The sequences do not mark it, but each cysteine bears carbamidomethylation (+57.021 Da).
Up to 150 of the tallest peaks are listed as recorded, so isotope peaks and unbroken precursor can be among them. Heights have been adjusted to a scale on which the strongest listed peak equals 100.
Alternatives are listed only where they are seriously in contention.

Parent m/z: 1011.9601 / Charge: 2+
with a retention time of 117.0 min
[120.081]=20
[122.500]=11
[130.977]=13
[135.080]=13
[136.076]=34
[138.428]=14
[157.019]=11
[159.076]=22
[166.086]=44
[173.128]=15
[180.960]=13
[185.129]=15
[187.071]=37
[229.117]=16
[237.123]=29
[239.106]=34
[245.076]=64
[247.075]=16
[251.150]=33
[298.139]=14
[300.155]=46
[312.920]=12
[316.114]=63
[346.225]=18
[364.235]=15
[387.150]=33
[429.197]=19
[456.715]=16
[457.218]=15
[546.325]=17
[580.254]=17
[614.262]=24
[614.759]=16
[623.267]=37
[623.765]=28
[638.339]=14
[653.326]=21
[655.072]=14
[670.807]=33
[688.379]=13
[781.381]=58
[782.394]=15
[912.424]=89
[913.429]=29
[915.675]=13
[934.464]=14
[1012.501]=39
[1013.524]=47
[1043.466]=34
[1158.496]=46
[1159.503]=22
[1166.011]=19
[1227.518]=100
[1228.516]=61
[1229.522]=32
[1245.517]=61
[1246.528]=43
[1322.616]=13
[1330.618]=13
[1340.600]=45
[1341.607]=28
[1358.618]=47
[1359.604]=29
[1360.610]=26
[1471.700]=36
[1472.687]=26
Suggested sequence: HLLSSDQMMDSILADEAF
Chance of being right: 99%
Elemental formula: C86H135N21O31S2; Calculated mass: 2021.9074 Da; Cleavages seen: 12 of 17; Protein's organism: Homo sapiens; Measured neutral mass: 2021.906 Da; Specificity: one end was not made by the enzyme; Order not fixed by the main ion series: H1-L2, S4-D6, A14-E16
Interpreted peaks: 166.086: y1, 237.123: y2, 251.150: b2, 364.235: b3, 653.326: b6, 781.381: b7, 912.424: b8, 1043.466: b9, 1158.496: b10, 1245.517: b11, 623.267: b11++, 1358.618: b12, 1471.700: b13, 346.225: b3-H2O, 1227.518: b11-H2O, 614.262: b11-H2O++, 1340.600: b12-H2O, 670.807: b12-H2O++, 1330.618: a12, 159.076: AD-CO internal, 185.129: LA internal, 187.071: AD internal, 245.076: DE internal, 247.075: MD internal, 300.155: LAD internal, 316.114: ADE internal, 387.150: ADEA internal, 429.197: LADE internal, 120.081: immonium F, 614.759: b11-H2O++ M+1, 623.765: b11++ M+1, 913.429: b8 M+1, 1159.503: b10 M+1, 1228.516: b11-H2O M+1, 1229.522: b11-H2O M+2, 1246.528: b11 M+1, 1341.607: b12-H2O M+1

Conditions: Organism(s): Homo sapiens. Cell lysates (1 mg protein) enriched on multiplexed kinase inhibitor beads, eluted, reduced/alkylated, trypsin digested, C18 desalted; 120-min nanoLC gradient on 25 cm EASY-Spray C18, Orbitrap Exploris 480 DDA HCD. Conditions of this sample: strain: SMS-CTR; material: rhabdomyosarcoma cell line; genotype: HRAS Q61K mutant; extract: multiplexed kinase inhibitor bead enrichment. Digested with trypsin. The fragmentation method was HCD.